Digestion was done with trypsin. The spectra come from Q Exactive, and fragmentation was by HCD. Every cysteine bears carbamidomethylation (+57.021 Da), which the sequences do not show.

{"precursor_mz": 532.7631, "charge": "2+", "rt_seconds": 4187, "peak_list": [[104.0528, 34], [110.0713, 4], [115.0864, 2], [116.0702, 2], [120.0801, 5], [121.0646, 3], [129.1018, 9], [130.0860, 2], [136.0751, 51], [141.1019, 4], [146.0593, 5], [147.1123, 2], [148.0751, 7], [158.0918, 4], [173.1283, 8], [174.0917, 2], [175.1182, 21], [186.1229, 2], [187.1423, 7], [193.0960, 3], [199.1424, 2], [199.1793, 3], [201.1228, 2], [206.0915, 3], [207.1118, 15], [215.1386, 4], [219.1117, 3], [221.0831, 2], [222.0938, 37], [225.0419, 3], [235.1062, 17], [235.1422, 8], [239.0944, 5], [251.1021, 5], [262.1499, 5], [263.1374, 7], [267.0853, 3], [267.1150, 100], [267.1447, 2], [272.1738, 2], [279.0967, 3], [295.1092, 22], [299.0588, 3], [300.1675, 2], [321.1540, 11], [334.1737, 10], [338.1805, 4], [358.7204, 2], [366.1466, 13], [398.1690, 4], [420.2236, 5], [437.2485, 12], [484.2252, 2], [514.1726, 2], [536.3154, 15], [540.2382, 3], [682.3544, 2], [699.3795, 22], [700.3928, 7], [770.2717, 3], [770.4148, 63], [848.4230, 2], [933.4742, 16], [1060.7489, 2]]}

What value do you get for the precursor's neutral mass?
It comes to 1063.512 Da, via (m/z − 1.00728) × 2.

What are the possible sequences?
MYAYVVYR
Estimated probability: 99%

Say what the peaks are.
104.0528 [imm. M], 136.0751 [imm. Y], 158.0918 [y_1-NH3], 175.1182 [y_1], 199.1424 [internal-VV], 207.1118 [internal-YA-CO], 235.1062 [internal-YA], 235.1422 [internal-YV-CO], 263.1374 [internal-YV], 267.1150 [a_2], 295.1092 [b_2], 321.1540 [y_2-NH3], 334.1737 [internal-AYV], 338.1805 [y_2], 366.1466 [b_3], 398.1690 [internal-YAY], 420.2236 [y_3-NH3], 437.2485 [y_3], 536.3154 [y_4], 682.3544 [y_5-NH3], 699.3795 [y_5], 770.4148 [y_6], 933.4742 [y_7]